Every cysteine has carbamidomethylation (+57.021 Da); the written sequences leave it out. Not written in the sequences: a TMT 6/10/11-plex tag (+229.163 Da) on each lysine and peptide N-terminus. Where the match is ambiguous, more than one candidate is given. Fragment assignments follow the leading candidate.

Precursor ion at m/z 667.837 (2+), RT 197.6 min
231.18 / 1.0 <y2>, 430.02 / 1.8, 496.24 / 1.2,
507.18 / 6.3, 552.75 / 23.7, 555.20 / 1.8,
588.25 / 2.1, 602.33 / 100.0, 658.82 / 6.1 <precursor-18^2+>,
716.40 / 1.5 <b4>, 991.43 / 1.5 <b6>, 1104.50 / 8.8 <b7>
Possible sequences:
1) EEEVDCLVL (prob. 90%)
Modified residues: only the fixed ones
Molecular formula: C54[13C]4H96N11[15N]O21S
Calculated mass: 1333.6638 Da
Share of listed intensity explained: 12%
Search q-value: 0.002
Measured neutral mass: 1333.659 Da
Peptide ends: one end was not made by the enzyme
Stretches of unproven order: E1-V4, D5-C6, V8-L9

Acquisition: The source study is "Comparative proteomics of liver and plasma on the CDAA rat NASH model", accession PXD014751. Sample origin: Rattus norvegicus. Recorded for this sample: strain: Han Wistar (RjHan:WI); time: 12 weeks on diet; diet: CDAA and CSAA animals mixed in one TMT plex. enzyme=trypsin. Instrument: Orbitrap Fusion Lumos, CID. Fragment tolerance: 0.5 m/z.